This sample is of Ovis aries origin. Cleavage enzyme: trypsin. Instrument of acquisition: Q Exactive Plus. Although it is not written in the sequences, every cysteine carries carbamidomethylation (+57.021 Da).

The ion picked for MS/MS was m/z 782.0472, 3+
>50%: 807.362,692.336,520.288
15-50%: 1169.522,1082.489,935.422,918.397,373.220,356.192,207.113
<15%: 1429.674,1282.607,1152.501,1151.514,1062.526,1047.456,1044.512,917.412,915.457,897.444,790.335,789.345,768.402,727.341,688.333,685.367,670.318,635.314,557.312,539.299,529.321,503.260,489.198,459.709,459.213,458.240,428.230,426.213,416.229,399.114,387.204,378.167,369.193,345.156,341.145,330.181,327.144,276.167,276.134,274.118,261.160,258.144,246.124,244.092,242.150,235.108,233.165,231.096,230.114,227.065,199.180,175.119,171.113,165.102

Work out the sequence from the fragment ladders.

The precursor sits at m/z 782.0472 with charge 3+, so the neutral mass is 2343.120 Da.

y-ion ladder, read starting at the C-terminus, from H2O plus a proton (19.018):
y1 175.119: +156.101 = R
y2 276.167: +101.048 = T
y3 373.220: +97.053 = P
y4 520.288: +147.068 = F
y5 635.314: +115.026 = D
y6 692.336: +57.022 = G
y7 807.362: +115.026 = D
y8 935.422: +128.060 = Q
y9 1082.489: +147.067 = F
y10 1169.522: +87.033 = S
y11 1282.607: +113.085 = L/I
y12 1429.674: +147.067 = F
From the last y ion to the intact peptide (MH+): 914.45 = a gap, not read here

b ladder, starting at 1.007 for a proton, read from the N-terminus:
b2 171.113: +170.106 = maybe A + V, or G + L/I; order not shown
b3 258.144: +87.031 = S
b5 557.312: +299.168 = maybe L/I + W; order not shown
b6 685.367: +128.055 = Q
b8 915.457: +230.090 = maybe E + T, or M + V; order not shown
b9 1062.526: +147.069 = F

The steps fix [gap 170.106]S[gap 299.168]Q[gap 230.090]FLSFQDGDFPTR, where a mass stands for residues that they leave open. Leu and Ile weigh the same, so both are written L.

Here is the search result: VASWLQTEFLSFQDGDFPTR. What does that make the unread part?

VA weighs 170.106, for the gap of 170.106.
WL weighs 299.163, for the gap of 299.168.
TE weighs 230.090, for the gap of 230.090.
The peptide's calculated mass is 2343.117 Da.

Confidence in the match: 99%
Labelled peaks:
171.113	b2
175.119	y1
207.113	SF-CO internal
230.114	QT internal
231.096	TE internal
233.165	FL-CO internal
235.108	SF internal
242.150	LQ internal
244.092	QD internal
246.124	SW-CO internal
258.144	b3
261.160	FL internal
274.118	SW internal
276.134	FQ internal
276.167	y2
327.144	ASW-H2O internal
345.156	ASW internal
356.192	y3-NH3
369.193	SWL-H2O internal
373.220	y3
378.167	TEF internal
387.204	SWL internal
426.213	b4-H2O
428.230	WLQ internal
458.240	ASWL internal
459.213	y8-H2O^2
503.260	y4-NH3
520.288	y4
539.299	b5-H2O
557.312	b5
635.314	y5
685.367	b6
692.336	y6
768.402	b7-H2O
789.345	y7-H2O
790.335	y7-NH3
807.362	y7
897.444	b8-H2O
915.457	b8
917.412	y8-H2O
918.397	y8-NH3
935.422	y8
1044.512	b9-H2O
1062.526	b9
1082.489	y9
1151.514	y10-H2O
1152.501	y10-NH3
1169.522	y10
1282.607	y11
1429.674	y12